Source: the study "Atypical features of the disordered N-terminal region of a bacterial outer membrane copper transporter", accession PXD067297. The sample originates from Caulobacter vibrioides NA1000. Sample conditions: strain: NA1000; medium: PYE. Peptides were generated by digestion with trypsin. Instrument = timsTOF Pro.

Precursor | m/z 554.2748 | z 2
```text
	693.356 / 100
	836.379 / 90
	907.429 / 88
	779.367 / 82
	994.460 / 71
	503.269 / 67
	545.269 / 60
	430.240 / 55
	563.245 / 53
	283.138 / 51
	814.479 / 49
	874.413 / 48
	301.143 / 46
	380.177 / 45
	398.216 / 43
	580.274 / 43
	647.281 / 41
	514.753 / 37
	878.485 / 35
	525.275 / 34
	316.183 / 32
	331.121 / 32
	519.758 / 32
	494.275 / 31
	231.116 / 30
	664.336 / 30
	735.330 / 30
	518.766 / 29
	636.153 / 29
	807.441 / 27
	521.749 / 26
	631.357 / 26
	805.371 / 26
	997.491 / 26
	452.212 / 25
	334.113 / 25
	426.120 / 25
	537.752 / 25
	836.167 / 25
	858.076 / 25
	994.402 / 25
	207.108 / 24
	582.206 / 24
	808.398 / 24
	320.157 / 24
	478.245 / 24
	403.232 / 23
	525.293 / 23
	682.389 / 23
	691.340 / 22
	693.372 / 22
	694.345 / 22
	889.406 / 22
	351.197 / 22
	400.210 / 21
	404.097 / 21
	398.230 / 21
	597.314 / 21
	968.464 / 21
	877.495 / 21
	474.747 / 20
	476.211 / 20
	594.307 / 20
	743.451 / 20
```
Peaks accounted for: 430.240 = y(4) | 664.336 = y(6) +AY | 779.367 = y(7) +D | 907.429 = y(9) +AG | 994.460 = y(10) +S | 836.379 = b(9) | 889.406 = y(9)-H2O | 545.269 = p-H2O^2
ID: LSAGDAYSAPR (secure)
Modifications: none | Precursor mass error: -0.5 ppm | Share of listed intensity explained: 22% | Backbone bonds with an ion: 6 of 10 | Organism: Caulobacter vibrioides | Order taken from the database: A3-G4, A6-Y7, S8-A9, P10-R11